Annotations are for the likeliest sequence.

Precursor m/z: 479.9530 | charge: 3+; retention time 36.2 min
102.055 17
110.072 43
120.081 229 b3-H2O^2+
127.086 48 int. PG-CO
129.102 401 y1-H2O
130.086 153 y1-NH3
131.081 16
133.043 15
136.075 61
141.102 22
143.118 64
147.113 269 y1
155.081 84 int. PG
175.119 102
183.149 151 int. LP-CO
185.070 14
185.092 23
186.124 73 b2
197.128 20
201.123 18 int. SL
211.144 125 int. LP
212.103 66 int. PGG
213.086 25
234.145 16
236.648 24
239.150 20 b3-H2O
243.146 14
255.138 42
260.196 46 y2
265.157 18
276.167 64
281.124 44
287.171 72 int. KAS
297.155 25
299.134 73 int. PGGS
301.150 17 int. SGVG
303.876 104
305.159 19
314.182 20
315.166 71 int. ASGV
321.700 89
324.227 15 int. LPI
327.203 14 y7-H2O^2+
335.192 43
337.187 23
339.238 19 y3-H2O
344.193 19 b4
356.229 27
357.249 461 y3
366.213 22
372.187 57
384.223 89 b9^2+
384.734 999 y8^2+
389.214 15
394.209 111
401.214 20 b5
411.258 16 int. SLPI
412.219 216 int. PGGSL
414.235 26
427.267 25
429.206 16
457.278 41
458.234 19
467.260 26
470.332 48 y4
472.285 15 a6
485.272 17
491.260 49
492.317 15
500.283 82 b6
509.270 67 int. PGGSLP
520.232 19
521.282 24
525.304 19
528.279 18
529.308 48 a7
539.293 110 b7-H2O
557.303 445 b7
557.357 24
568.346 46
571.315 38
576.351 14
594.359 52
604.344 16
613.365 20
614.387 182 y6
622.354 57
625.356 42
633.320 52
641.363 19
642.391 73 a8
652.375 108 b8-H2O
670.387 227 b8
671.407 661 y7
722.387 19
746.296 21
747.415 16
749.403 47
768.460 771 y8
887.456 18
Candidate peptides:
1. GKASGVGLPGGSLPIK (very strong)
Molecular formula: C64H112N18O19
Precursor mass error: +1.4 ppm
Matched intensity: 77%
Protein: LIM domain-binding protein 3 (LDB3, O75112)
Protein's organism: Homo sapiens

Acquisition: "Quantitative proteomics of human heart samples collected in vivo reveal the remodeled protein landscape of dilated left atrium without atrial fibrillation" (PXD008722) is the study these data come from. Organism of origin: Homo sapiens. Proteolysis was carried out with trypsin. Measured on Q Exactive (HCD).